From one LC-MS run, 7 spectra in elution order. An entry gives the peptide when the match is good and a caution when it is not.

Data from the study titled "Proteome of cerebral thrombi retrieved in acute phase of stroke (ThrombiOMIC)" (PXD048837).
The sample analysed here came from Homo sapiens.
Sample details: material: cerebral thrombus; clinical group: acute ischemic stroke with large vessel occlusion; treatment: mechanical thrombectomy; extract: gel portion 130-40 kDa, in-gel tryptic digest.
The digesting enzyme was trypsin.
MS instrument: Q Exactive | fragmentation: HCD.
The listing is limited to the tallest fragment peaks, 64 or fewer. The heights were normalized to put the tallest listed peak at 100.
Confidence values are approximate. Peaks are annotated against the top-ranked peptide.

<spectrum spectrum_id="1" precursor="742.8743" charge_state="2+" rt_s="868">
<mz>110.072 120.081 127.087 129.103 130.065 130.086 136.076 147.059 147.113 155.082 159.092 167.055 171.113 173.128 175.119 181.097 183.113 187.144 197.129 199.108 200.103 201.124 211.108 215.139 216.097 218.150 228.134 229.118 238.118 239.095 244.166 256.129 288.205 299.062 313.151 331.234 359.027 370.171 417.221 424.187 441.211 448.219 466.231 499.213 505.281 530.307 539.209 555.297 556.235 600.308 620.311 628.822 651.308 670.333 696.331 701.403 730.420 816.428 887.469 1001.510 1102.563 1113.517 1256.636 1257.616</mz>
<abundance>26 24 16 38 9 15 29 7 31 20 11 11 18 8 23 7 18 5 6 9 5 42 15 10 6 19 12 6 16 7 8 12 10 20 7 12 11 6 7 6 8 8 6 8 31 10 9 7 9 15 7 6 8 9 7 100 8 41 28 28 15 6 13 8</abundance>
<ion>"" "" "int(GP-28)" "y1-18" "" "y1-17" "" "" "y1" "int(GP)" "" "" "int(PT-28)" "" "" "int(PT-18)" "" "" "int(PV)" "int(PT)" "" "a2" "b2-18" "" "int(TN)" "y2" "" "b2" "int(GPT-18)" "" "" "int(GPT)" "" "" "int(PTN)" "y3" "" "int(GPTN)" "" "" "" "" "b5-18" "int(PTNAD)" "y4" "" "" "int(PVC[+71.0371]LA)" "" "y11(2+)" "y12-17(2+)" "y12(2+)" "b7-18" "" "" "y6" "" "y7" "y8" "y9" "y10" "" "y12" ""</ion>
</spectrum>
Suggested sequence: EVGPTNADPVC[+71.0371]LAK
Confidence in the match: 99%
Mass error: -0.0 ppm | Bond coverage: 11 of 13 | Stretches of unproven order: E1-V2, P9-V10

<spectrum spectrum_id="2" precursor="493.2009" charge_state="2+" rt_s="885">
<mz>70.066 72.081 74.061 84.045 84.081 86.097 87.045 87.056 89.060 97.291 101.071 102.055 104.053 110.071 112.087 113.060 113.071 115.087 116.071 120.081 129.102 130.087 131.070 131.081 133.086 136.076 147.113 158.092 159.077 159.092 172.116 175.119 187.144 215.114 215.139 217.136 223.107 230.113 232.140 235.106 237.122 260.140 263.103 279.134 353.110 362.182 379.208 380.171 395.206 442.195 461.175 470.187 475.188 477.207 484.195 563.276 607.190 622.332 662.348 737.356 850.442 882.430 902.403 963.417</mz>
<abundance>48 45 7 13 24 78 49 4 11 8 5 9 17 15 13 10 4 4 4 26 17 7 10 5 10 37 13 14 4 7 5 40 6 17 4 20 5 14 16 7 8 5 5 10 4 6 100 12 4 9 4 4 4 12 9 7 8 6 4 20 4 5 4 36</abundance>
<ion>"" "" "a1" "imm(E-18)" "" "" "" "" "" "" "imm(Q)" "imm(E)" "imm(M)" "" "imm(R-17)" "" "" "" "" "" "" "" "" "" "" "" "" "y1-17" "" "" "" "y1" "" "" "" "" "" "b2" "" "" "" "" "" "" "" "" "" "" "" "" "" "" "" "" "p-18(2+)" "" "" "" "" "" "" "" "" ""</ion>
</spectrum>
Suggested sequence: TQC[+71.0371]M[+15.9949]MER
Confidence in the match: 40%
Competing matches: TQC[+71.0371]MM[+15.9949]ER (confidence 40%)

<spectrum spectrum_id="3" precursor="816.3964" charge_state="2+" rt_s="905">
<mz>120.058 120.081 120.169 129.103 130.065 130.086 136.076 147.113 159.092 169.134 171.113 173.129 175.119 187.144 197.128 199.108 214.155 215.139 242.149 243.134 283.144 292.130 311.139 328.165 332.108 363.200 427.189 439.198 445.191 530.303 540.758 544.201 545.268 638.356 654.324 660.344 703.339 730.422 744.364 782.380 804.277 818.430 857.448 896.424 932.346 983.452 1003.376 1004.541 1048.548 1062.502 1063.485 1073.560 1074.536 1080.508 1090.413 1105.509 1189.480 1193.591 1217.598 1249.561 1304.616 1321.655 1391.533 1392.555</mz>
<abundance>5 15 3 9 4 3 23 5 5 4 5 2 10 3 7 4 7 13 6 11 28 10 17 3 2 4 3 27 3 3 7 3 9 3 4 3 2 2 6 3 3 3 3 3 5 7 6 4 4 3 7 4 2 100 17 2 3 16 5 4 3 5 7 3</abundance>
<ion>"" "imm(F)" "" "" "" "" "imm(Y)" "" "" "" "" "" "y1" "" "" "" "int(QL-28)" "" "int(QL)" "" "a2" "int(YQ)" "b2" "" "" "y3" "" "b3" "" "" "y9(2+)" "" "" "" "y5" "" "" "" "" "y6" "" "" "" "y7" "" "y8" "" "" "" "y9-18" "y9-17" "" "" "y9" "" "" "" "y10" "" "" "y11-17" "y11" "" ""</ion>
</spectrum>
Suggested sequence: FYQLPSNQYQSTR
Confidence in the match: 99%
Mass error: +2.6 ppm | Bond coverage: 9 of 12 | Stretches of unproven order: F1-Y2, Y9-Q10, S11-T12

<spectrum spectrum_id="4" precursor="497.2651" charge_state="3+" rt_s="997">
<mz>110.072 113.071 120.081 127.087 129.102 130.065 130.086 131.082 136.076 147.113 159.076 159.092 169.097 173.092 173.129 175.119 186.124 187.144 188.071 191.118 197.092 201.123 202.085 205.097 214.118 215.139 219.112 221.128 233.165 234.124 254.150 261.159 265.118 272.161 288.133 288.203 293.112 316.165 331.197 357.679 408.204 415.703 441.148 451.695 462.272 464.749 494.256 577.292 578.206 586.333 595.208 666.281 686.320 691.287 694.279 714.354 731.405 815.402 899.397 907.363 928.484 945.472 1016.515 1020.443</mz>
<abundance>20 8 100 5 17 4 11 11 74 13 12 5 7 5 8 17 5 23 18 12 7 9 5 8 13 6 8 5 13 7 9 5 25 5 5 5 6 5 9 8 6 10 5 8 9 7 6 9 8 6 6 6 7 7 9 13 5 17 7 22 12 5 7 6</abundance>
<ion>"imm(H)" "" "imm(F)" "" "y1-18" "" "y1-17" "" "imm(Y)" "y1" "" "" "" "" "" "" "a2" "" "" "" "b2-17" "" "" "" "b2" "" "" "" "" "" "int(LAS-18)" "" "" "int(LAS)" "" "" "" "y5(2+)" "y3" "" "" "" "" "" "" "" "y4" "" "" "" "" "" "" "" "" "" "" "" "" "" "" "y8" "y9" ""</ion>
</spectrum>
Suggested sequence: VNFLASNIHYPSK
Confidence in the match: 99%
Mass error: +0.6 ppm | Bond coverage: 7 of 12 | Stretches of unproven order: V1-N2, F3-L4, S6-I8, P11-S12
Likely also present: YEASILTHDSSIR [z=3] - y1 175.119, y2 288.203, b2 293.112, y5 577.292, y6 714.354, y7 815.402, y8 928.484

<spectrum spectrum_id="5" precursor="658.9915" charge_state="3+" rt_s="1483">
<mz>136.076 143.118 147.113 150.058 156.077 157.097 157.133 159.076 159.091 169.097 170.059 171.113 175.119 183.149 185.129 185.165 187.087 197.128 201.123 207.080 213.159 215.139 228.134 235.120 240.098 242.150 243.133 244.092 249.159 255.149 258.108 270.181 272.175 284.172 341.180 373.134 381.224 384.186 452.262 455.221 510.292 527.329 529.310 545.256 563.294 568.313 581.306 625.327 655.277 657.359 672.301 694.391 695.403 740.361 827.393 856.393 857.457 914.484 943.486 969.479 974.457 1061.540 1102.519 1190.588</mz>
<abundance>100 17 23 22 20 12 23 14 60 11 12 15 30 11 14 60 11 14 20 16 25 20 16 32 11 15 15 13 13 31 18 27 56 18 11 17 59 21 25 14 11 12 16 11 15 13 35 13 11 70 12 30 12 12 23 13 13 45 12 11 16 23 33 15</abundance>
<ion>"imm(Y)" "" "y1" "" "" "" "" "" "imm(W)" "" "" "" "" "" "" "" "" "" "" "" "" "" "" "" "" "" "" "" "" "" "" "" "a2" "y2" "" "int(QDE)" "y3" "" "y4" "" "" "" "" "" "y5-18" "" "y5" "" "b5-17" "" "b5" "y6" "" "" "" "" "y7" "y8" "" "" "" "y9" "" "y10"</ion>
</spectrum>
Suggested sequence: WIQDEIEFGYIEAPHK
Confidence in the match: 99%
Mass error: +0.2 ppm | Bond coverage: 11 of 15 | Stretches of unproven order: W1-E5

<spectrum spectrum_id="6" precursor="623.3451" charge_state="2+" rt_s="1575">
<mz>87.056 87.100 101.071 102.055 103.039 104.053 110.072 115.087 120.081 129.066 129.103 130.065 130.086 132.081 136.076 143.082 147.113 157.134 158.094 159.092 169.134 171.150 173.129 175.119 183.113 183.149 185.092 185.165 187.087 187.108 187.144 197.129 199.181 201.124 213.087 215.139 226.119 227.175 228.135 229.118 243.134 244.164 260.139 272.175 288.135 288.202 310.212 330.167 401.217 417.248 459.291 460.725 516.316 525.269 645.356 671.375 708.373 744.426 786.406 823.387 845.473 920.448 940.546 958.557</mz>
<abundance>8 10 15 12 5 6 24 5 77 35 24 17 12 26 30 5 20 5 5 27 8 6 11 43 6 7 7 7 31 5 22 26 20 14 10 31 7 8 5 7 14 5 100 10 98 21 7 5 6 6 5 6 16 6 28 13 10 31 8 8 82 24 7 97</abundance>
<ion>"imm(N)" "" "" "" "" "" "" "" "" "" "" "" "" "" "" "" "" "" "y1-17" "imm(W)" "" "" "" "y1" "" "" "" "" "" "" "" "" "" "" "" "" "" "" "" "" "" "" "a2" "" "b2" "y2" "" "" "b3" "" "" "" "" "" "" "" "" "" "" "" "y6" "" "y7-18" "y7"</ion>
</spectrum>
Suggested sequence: TWLRTNWLR
Confidence in the match: 80%
Competing matches: TWLTRNWLR (confidence 5%)

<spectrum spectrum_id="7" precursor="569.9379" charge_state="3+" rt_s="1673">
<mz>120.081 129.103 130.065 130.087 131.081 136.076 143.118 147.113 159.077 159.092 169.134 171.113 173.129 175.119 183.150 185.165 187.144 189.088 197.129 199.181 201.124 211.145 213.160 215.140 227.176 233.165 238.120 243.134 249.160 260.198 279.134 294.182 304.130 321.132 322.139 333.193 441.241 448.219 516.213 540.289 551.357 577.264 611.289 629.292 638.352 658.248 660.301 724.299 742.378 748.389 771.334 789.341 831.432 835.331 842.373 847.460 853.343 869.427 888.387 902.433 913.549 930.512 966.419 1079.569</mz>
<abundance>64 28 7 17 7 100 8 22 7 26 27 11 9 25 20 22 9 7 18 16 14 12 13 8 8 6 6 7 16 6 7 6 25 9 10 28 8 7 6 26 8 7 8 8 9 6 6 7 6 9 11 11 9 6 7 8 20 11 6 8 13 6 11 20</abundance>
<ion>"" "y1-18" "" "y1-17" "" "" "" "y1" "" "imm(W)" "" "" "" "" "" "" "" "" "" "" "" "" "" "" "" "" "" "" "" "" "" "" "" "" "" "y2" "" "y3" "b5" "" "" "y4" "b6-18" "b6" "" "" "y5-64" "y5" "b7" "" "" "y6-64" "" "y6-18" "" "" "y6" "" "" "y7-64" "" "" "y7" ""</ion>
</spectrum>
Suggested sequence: MGPTELLIEM[+15.9949]EDWK
Confidence in the match: 99%
Mass error: +1.4 ppm | Bond coverage: 9 of 13 | Stretches of unproven order: M1-E5